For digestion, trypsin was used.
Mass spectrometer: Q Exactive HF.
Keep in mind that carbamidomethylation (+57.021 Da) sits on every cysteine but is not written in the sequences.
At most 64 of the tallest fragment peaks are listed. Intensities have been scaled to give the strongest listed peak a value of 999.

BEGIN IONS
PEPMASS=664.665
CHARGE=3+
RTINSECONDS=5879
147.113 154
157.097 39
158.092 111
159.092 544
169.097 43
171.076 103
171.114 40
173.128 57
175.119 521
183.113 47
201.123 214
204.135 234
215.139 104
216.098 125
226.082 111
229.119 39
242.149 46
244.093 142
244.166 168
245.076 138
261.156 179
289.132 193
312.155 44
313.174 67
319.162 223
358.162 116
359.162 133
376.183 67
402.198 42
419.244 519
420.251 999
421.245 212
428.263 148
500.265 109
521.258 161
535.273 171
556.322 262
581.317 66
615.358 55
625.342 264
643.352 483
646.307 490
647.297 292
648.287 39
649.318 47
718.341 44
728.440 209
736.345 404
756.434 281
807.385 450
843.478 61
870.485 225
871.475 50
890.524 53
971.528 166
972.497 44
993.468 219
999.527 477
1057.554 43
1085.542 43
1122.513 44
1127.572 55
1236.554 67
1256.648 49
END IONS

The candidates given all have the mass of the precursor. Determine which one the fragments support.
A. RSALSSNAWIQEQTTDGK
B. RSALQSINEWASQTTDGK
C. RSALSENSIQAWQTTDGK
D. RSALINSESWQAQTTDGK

(B)
Matches among the b and y ions: 7 for A, 19 for B, 7 for C and 8 for D.

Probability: 0.99
Identified fragments: y1 at 147.113, y2 at 204.135, y3 at 319.162, y5 at 521.258, y6 at 649.318, y7 at 736.345, y8 at 807.385, y9 at 993.468, y10 at 1122.513, y11 at 1236.554, b3^2 at 158.092, b4 at 428.263, b5 at 556.322, b6 at 643.352, b7 at 756.434, b8 at 870.485, b9 at 999.527, b9^2 at 500.265, b11 at 1256.648, y4-H2O at 402.198, y7-H2O at 718.341, b6-H2O at 625.342, b6-H2O^2 at 313.174, a6 at 615.358, a7 at 728.440, a9 at 971.528, internal SI-CO at 173.128, internal SI-H2O at 183.113, internal SI at 201.123, internal QS at 216.098, internal NE-H2O at 226.082, internal LQ at 242.149, internal NE at 244.093, immonium W at 159.092